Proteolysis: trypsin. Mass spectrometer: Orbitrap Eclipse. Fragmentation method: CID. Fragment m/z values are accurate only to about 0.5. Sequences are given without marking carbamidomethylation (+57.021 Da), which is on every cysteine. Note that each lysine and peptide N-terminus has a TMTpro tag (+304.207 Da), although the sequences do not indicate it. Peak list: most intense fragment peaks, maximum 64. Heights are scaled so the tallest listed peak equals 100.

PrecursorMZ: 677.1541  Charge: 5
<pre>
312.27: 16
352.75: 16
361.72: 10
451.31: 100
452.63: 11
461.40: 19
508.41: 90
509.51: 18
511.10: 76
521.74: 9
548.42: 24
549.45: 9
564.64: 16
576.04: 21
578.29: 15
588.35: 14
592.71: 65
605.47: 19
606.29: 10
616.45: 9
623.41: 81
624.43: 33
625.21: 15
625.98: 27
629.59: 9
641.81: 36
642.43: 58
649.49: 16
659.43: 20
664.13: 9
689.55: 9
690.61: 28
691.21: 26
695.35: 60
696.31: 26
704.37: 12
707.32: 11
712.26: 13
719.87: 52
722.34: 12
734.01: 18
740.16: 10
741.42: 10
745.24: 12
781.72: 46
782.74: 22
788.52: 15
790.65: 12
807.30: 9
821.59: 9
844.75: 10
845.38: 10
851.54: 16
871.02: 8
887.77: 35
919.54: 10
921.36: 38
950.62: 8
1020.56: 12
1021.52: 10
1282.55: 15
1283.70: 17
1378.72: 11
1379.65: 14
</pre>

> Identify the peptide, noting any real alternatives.
DQFPEVYVPTVFENYVADIEVDGK (secure)

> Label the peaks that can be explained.
451.31 y1, 508.41 y2, 623.41 y3, 695.35 b3, 921.36 b5, 641.81 b8^2, 624.43 y3+i, 696.31 b3+i, 548.42 b2, 576.04 y8^2, 509.51 y2+i, 851.54 y5, 312.27 y3^2, 1282.55 b8, 1379.65 b9, 722.34 y4, 1020.56 b6, 919.54 b13-18^2, 361.72 y4^2, 549.45 b2+i

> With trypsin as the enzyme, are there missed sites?
No, none.